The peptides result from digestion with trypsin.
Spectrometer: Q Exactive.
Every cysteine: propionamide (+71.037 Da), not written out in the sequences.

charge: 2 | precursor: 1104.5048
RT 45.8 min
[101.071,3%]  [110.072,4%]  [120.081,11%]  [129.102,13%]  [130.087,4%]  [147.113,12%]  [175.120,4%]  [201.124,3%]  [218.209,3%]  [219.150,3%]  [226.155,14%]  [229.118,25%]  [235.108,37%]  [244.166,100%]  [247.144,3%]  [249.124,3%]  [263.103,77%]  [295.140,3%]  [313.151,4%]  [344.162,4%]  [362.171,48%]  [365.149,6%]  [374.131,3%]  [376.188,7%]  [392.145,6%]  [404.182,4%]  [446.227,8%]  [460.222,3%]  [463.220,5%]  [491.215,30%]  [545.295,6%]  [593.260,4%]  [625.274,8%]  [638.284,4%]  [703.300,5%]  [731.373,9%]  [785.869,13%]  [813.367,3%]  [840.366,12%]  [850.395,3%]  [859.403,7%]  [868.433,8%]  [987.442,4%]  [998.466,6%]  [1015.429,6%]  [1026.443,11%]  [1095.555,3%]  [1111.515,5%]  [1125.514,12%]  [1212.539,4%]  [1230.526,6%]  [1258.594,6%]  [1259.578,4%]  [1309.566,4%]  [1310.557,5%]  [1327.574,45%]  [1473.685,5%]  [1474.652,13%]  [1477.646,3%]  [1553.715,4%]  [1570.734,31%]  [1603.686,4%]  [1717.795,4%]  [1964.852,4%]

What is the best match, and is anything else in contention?
DFVEFPSQFNEHWVSDPK, probability 0.99

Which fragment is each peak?
101.071: immonium Q
110.072: immonium H
120.081: immonium F
129.102: y1-H2O
130.087: y1-NH3
147.113: y1
201.124: internal-VE-CO
219.150: internal-FV-CO
226.155: y2-H2O
229.118: internal-VE
235.108: a2
244.166: y2
247.144: internal-FV
263.103: b2
295.140: internal-PSQ-H2O
313.151: internal-PSQ
344.162: b3-H2O
362.171: b3
376.188: internal-FVE
446.227: y4
460.222: internal-FPSQ
463.220: a4
491.215: b4
545.295: y5
638.284: b5
731.373: y6
785.869: y13 2+
850.395: y14-H2O 2+
859.403: y14 2+
868.433: y7
1111.515: y9
1258.594: y10
1473.685: y12
1477.646: b12
1553.715: y13-NH3
1570.734: y13
1717.795: y14
1964.852: b16

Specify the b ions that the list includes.
b2, b3, b4, b5, b12 and b16.